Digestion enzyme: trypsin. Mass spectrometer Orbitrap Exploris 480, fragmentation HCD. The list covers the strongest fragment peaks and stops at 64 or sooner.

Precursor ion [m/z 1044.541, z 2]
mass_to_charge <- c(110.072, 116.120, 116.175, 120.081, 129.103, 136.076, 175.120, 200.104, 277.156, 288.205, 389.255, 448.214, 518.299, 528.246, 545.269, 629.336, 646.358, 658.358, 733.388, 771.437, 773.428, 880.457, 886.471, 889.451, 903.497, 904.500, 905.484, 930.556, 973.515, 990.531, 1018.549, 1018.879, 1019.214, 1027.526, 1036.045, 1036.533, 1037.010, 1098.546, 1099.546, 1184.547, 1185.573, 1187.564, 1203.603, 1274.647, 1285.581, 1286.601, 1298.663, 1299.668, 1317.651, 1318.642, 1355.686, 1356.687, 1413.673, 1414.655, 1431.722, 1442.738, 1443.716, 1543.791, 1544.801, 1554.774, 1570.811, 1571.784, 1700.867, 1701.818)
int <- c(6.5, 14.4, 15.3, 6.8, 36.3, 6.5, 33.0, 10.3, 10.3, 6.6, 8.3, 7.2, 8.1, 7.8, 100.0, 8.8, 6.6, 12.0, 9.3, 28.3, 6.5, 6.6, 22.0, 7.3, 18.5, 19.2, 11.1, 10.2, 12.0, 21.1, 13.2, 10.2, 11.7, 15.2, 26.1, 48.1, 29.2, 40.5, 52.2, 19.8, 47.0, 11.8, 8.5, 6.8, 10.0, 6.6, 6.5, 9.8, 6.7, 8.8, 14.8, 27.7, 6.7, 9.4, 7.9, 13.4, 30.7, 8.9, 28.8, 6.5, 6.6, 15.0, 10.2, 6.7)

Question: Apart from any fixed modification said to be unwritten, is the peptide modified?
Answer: The answer is no.

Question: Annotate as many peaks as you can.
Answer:
- y5, 545.269
- y10 M+1, 1099.546
- y11, 1185.573
- y10, 1098.546
- y1, 175.120
- y7, 771.437
- y8, 886.471
- b9, 990.531
- b8 M+1, 904.500
- b8, 903.497
- y13, 1355.686
- y14, 1442.738
- b9-NH3, 973.515
- y6, 658.358
- y12 M+1, 1299.668
- b6, 733.388
- b14, 1543.791
- b5-NH3, 629.336
- b3, 389.255
- b4, 518.299
- y5-NH3, 528.246
- y4, 448.214
- imm(F), 120.081
- b13-NH3, 1413.673
- b12, 1317.651
- b5, 646.358
- y12, 1298.663

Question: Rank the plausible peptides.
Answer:
  KLFEQSGLSPDDLLPGTDR 0.99

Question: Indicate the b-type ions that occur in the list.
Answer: b3, b4, b5, b6, b8, b9, b12 and b14.

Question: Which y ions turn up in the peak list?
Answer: y1, y4, y5, y6, y7, y8, y10, y11, y12, y13 and y14.

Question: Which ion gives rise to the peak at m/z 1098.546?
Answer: The ion observed at m/z 1098.546 is y10. It represents the last 10 residues (PDDLLPGTDR), charge 1+.

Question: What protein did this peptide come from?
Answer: Phosphoribosylformylglycinamidine cyclo-ligase (purM, Q72C78, Nitratidesulfovibrio vulgaris), residues 200 to 218.